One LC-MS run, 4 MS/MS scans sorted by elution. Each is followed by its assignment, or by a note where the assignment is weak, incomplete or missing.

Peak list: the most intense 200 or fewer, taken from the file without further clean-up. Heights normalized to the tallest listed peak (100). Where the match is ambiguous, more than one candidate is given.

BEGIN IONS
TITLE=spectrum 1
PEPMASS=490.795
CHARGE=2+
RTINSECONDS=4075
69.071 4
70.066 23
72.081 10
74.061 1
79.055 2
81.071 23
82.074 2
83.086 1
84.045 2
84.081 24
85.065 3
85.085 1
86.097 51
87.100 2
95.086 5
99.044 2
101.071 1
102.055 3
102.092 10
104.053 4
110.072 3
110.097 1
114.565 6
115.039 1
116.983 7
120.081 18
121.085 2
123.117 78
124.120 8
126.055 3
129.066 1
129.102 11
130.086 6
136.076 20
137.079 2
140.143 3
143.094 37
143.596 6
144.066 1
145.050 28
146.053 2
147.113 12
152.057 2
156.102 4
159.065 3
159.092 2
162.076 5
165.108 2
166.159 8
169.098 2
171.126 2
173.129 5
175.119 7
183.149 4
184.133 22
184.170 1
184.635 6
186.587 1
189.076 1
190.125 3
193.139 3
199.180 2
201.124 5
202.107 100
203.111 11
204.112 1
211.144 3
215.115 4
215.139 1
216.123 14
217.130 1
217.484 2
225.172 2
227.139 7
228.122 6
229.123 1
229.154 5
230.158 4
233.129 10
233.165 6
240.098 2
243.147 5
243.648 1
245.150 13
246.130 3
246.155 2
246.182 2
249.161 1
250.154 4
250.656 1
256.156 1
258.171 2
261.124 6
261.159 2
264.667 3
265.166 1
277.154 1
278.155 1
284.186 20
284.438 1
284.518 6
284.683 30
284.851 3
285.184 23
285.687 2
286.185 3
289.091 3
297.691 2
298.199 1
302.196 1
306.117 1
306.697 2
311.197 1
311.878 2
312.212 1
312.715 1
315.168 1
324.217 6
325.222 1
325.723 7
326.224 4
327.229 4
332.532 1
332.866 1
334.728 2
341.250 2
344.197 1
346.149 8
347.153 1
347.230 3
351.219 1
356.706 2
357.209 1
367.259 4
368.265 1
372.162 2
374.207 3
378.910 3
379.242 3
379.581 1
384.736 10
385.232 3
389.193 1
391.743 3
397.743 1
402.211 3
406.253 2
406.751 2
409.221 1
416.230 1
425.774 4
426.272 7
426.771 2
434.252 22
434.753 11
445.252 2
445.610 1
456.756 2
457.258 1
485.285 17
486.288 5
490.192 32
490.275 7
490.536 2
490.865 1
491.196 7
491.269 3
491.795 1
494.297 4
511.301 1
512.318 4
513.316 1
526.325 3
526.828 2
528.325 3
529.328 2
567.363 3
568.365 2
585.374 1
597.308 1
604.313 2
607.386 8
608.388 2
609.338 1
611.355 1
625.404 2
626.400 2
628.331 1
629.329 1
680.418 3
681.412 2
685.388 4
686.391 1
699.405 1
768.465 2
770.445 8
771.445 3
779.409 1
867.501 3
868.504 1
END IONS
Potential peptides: {"IP(ox)FLFTVK": 0.60}
Explained peaks:
147.113	y1
246.182	y2
347.230	y3
494.297	y4
607.386	y5
867.501	y7
434.252	y7^2+
227.139	b2
374.207	b3
129.102	y1-H2O
130.086	y1-NH3
229.154	y2-NH3
70.066	imm(P)
72.081	imm(V)
74.061	imm(T)
84.081	imm(K-NH3)
86.097	imm(L/I)
120.081	imm(F)
85.085	imm(K-NH3) isotope
87.100	imm(L/I) isotope
121.085	imm(F) isotope
434.753	y7^2+ isotope
608.388	y5 isotope
868.504	y7 isotope

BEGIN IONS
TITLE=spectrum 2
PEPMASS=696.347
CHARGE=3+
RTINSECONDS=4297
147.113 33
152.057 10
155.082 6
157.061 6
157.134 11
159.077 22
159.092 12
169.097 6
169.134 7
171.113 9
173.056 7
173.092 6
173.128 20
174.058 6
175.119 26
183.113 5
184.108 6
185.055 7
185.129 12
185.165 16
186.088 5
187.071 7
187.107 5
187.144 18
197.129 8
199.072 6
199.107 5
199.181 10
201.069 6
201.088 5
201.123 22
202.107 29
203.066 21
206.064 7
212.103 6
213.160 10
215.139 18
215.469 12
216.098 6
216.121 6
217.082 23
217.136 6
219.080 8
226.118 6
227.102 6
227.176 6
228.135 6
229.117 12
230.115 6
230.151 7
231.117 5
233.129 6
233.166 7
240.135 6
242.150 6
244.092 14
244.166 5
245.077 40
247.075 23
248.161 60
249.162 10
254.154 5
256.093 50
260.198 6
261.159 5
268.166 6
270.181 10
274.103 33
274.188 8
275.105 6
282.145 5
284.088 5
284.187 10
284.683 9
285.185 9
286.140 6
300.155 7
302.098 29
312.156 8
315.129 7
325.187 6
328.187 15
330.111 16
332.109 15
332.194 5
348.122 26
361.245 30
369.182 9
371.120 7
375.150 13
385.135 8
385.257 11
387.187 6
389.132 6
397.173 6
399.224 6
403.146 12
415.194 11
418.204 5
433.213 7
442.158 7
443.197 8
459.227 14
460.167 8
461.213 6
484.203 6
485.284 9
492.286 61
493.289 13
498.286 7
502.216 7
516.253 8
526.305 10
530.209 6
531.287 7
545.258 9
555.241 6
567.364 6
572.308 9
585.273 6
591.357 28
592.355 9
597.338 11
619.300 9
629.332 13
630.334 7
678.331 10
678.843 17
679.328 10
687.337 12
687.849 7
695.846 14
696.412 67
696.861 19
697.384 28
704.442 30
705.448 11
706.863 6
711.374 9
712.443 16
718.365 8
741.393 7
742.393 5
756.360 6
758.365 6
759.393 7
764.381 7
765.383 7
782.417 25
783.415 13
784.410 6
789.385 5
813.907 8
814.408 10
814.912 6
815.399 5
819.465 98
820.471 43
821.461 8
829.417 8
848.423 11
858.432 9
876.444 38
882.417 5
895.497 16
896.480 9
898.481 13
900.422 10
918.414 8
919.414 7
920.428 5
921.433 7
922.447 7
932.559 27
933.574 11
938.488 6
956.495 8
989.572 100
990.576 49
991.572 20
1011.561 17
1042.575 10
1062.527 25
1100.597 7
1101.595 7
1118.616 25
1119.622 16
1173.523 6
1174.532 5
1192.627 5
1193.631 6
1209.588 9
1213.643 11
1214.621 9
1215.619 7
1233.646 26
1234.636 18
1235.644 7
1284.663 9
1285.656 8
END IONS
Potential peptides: {"MDTLVN(deam)GAAGNFLANAHELK": 0.80, "MDTLVNGAAGN(deam)FLANAHELK": 0.10}
Species: Ectocarpus siliculosus
Explained peaks (top candidate):
147.113	y1
260.198	y2
526.305	y4
597.338	y5
711.374	y6
782.417	y7
895.497	y8
1042.575	y9
1213.643	y11
1284.663	y12
706.863	y14^2+
764.381	y15^2+
813.907	y16^2+
247.075	b2
348.122	b3
461.213	b4
765.383	y7-NH3
330.111	b3-H2O
443.197	b4-H2O
219.080	a2
433.213	a4
783.415	y7 isotope
814.408	y16^2+ isotope
814.912	y16^2+ 2nd isotope
1285.656	y12 isotope

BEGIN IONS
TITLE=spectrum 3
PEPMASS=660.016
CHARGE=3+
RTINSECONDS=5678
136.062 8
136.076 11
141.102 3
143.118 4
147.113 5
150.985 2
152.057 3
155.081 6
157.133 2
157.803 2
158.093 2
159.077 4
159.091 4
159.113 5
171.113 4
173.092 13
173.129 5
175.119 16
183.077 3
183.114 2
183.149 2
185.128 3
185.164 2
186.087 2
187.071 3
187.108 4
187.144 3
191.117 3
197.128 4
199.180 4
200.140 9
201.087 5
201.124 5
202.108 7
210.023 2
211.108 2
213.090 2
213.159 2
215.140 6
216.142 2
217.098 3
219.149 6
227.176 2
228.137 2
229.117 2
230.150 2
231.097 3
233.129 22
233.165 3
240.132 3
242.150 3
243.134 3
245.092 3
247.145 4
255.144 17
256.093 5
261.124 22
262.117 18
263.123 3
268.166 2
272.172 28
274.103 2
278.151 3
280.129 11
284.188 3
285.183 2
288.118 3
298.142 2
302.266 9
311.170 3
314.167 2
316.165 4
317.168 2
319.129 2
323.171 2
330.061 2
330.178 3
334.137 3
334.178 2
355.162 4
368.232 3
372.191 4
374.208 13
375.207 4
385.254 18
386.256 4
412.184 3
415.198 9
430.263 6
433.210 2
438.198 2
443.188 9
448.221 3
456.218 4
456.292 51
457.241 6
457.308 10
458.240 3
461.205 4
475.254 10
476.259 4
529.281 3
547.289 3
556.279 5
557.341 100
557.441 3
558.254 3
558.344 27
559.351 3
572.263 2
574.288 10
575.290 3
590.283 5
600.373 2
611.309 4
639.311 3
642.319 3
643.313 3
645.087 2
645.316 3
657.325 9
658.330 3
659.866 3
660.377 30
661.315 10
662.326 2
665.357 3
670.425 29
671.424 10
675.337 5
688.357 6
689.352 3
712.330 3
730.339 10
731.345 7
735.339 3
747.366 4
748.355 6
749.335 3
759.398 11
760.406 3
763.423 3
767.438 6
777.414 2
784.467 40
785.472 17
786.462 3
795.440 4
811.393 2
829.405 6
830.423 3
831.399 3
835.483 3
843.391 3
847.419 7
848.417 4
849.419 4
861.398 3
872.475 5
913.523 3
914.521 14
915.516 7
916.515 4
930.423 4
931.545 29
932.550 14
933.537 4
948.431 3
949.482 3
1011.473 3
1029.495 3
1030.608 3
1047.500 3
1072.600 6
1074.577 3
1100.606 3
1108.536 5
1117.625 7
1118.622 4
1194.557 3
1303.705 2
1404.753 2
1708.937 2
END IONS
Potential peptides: {"EAPYLTN(deam)ASVFNLTALPR": 0.95}
Species: Ectocarpus siliculosus; Order not fixed by the main ion series: E1-A2, N7-A8
Explained peaks:
175.119	y1
272.172	y2
385.254	y3
456.292	y4
557.341	y5
670.425	y6
784.467	y7
931.545	y8
1030.608	y9
1117.625	y10
1303.705	y12
1404.753	y13
201.087	b2
298.142	b3
461.205	b4
574.288	b5
675.337	b6
861.398	b8
948.431	b9
1047.500	b10
1194.557	b11
158.093	y1-NH3
255.144	y2-NH3
368.232	y3-NH3
767.438	y7-NH3
913.523	y8-H2O
914.521	y8-NH3
1100.606	y10-NH3
183.077	b2-H2O
280.129	b3-H2O
443.188	b4-H2O
556.279	b5-H2O
657.325	b6-H2O
843.391	b8-H2O
930.423	b9-H2O
1029.495	b10-H2O
173.092	a2
433.210	a4
157.133	internal-AL-CO
159.077	internal-AS
159.113	internal-SV-CO
185.128	internal-AL
187.071	internal-N(deam)A
187.108	internal-SV
187.144	internal-LT-CO
197.128	internal-LT-H2O
215.140	internal-LT
219.149	internal-VF-CO
233.129	internal-PY-CO
247.145	internal-VF
256.093	internal-N(deam)AS-H2O
261.124	internal-PY
262.117	internal-FN
274.103	internal-N(deam)AS
288.118	internal-TN(deam)A
316.165	internal-SVF-H2O
334.178	internal-SVF
374.208	internal-PYL
448.221	internal-SVFN
475.254	internal-PYLT
590.283	internal-PYLTN(deam)
661.315	internal-PYLTN(deam)A
136.076	imm(Y)
216.142	internal-LT isotope
263.123	internal-FN isotope
317.168	internal-SVF-H2O isotope
375.207	internal-PYL isotope
386.256	y3 isotope
476.259	internal-PYLT isotope
558.344	y5 isotope
559.351	y5 2nd isotope
575.290	b5 isotope
658.330	b6-H2O isotope
671.424	y6 isotope
785.472	y7 isotope
915.516	y8-NH3 isotope
916.515	y8-NH3 2nd isotope
932.550	y8 isotope
1118.622	y10 isotope

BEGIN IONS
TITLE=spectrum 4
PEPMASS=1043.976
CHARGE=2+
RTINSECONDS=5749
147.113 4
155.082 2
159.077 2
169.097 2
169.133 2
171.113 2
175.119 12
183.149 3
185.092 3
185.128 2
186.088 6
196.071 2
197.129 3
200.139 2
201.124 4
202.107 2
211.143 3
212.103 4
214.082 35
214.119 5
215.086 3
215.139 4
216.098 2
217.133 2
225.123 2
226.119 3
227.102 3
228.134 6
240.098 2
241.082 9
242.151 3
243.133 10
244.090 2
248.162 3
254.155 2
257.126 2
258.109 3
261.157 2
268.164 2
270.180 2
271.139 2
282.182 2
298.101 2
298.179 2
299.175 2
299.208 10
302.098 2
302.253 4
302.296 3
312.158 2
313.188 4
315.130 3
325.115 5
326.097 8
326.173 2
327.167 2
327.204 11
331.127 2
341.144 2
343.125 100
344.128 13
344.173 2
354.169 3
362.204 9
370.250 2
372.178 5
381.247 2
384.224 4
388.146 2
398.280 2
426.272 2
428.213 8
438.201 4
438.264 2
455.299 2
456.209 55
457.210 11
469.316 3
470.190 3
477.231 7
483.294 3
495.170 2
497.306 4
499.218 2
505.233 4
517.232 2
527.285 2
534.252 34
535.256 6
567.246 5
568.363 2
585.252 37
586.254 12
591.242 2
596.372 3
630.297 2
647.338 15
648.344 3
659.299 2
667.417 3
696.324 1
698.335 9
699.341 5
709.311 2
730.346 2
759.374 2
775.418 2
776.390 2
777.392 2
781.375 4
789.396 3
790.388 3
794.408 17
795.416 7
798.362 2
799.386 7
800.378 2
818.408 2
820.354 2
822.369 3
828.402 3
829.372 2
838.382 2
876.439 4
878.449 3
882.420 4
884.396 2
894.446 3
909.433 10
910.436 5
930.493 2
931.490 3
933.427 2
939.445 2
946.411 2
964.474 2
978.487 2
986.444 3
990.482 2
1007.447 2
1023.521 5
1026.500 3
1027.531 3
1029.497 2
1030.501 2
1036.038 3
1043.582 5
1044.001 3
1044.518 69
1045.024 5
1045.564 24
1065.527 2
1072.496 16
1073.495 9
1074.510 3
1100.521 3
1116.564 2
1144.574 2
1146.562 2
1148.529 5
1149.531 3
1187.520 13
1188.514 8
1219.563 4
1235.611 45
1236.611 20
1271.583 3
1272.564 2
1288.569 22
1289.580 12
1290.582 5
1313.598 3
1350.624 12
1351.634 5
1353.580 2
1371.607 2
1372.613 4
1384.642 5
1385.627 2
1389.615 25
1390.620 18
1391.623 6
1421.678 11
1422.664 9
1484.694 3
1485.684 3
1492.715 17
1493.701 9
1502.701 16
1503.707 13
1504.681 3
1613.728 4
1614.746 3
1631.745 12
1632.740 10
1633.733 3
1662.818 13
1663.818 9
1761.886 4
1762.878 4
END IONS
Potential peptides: {"(fo)-GQELELTTDYDFLGDNTK": 0.90}
Species: Ectocarpus siliculosus; Order not fixed by the main ion series: G1-Q2
Explained peaks:
147.113	y1
248.162	y2
362.204	y3
477.231	y4
534.252	y5
647.338	y6
794.408	y7
909.433	y8
1072.496	y9
1187.520	y10
1288.569	y11
1389.615	y12
1502.701	y13
1631.745	y14
214.082	b2
343.125	b3
456.209	b4
585.252	b5
698.335	b6
799.386	b7
776.390	y7-H2O
1371.607	y12-H2O
1484.694	y13-H2O
1485.684	y13-NH3
1613.728	y14-H2O
196.071	b2-H2O
325.115	b3-H2O
326.097	b3-NH3
438.201	b4-H2O
567.246	b5-H2O
781.375	b7-H2O
882.420	b8-H2O
186.088	a2
315.130	a3
428.213	a4
171.113	internal-LG
197.129	internal-LT-H2O
215.139	internal-LT
216.098	internal-NT
225.123	internal-EL-H2O
240.098	internal-QE-H2O
243.133	internal-EL
258.109	internal-QE
331.127	internal-DNT
354.169	internal-ELE-H2O
372.178	internal-ELE
388.146	internal-GDNT
495.170	internal-TDYD
215.086	b2 isotope
344.128	b3 isotope
457.210	b4 isotope
535.256	y5 isotope
586.254	b5 isotope
648.344	y6 isotope
699.341	b6 isotope
795.416	y7 isotope
910.436	y8 isotope
1073.495	y9 isotope
1188.514	y10 isotope
1289.580	y11 isotope
1290.582	y11 2nd isotope
1390.620	y12 isotope
1391.623	y12 2nd isotope
1503.707	y13 isotope
1632.740	y14 isotope
1633.733	y14 2nd isotope

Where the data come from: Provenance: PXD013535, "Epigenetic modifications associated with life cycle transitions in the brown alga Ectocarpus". Sample source (organism): Ectocarpus siliculosus. Sample details: strain: Ec32; material: histones from isolated nuclei; extract: acid-extracted histones, SDS-PAGE gel band, protease digest. Cleaved with trypsin. The instrument in this experiment was Q Exactive HF-X; ions were fragmented by HCD.